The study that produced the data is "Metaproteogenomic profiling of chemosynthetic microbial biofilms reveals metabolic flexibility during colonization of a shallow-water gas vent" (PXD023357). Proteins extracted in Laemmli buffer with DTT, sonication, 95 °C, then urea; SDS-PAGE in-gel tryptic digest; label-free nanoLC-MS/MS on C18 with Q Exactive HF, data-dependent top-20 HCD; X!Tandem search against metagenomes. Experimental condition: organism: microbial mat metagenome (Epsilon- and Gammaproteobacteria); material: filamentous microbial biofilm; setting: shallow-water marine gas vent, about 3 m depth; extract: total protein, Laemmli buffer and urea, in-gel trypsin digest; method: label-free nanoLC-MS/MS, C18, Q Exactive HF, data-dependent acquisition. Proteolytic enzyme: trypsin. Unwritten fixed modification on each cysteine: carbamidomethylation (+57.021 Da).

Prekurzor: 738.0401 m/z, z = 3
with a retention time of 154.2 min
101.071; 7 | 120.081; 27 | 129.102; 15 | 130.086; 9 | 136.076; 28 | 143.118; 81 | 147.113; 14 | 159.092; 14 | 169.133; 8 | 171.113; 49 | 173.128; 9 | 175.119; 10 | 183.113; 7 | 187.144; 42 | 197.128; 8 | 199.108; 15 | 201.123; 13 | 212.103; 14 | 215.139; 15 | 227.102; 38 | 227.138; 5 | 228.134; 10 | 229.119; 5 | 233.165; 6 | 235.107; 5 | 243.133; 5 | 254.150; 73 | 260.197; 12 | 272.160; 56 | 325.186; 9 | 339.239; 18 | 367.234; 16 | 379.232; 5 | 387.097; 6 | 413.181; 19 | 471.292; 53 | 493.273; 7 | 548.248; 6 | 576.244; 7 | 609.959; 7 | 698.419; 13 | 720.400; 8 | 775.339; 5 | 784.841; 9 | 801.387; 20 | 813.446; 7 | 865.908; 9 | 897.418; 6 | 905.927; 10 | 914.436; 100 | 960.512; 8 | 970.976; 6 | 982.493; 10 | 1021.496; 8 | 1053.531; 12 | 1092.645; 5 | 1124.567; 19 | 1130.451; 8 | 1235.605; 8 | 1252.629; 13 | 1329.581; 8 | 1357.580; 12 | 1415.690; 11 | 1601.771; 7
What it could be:
1) AVTIPEWYQAAFDNLPNLK and a sodium ion in place of a proton (+21.982 Da), position not fixed by the fragments, probable, 90%
Measured neutral mass: 2211.098 Da
Peak identities: 914.44 -> y15++; 143.12 -> a2+; 254.15 -> b3-H2O+; 272.16 -> b3+; 471.29 -> y4+; 171.11 -> b2+; 187.14 -> TI-CO internal; 227.10 -> PE internal; 136.08 -> imm Y; 120.08 -> imm F; 801.39 -> y13++; 413.18 -> PEW internal; 1124.57 -> y10+; 367.23 -> b4-H2O+; 199.11 -> PE-CO internal; 129.10 -> y1-H2O+; 215.14 -> TI internal; 159.09 -> imm W; 212.10 -> PN internal; 147.11 -> y1+; 201.12 -> VT internal; 698.42 -> y6+; 1252.63 -> y11+; 1053.53 -> y9+; 260.20 -> y2+; 1415.69 -> y12+; 905.93 -> y15-NH3++; 228.13 -> NL internal; 982.49 -> y8+; 130.09 -> y1-NH3+; 173.13 -> VT-CO internal; 325.19 -> NLP internal; 865.91 -> y14++; 1021.50 -> y17++; 197.13 -> TI-H2O internal; 1235.61 -> y11-NH3+; 101.07 -> imm Q; 576.24 -> PEWY internal; 183.11 -> VT-H2O internal; 1601.77 -> y13+; 970.98 -> y16++; 775.34 -> PEWYQA internal